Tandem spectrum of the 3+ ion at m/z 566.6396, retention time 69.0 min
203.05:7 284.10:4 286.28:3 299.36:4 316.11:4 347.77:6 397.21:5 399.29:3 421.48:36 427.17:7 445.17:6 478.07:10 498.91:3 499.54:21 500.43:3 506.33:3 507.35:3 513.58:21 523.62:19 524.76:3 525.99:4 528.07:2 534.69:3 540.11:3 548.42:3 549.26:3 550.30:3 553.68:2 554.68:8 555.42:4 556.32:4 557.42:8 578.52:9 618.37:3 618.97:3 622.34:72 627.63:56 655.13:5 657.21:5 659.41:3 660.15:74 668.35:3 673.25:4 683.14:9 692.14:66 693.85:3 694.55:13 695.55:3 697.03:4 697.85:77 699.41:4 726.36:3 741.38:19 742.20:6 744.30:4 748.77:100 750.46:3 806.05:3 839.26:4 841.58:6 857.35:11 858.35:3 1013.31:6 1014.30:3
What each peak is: 694.55 (y6), 841.58 (y7 +F), 421.48 (y7^2), 478.07 (y8^2 +L), 513.58 (y9^2 +A), 627.63 (y11^2 +EV), 692.14 (y12^2 +E), 748.77 (y13^2 +L), 499.54 (y13^3), 806.05 (y14^2 +D), 203.05 (b2 +SD), 316.11 (b3 +L), 445.17 (b4 +E), 673.25 (b6 +EV), 744.30 (b7 +A), 857.35 (b8 +L), 683.14 (y12-H2O^2), 427.17 (b4-H2O), 695.55 (y6 13C), 858.35 (b8 13C)
Hits: {"SDLEEVALFPHVLTK": "almost certain, 99%"}
Modified residues: none
Molecular formula: C78H124N18O24
Theoretical neutral mass: 1696.9036 Da
Intensity explained: 48%
Bonds covered: 8 of 14
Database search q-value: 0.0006

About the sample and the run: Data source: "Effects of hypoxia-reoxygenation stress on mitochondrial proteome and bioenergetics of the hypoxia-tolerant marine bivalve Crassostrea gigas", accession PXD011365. The sample under study is from Magallana gigas. Protein cleavage by trypsin. Fragmentation used: CID. Fragment masses are of low resolution, good to about 0.5 m/z.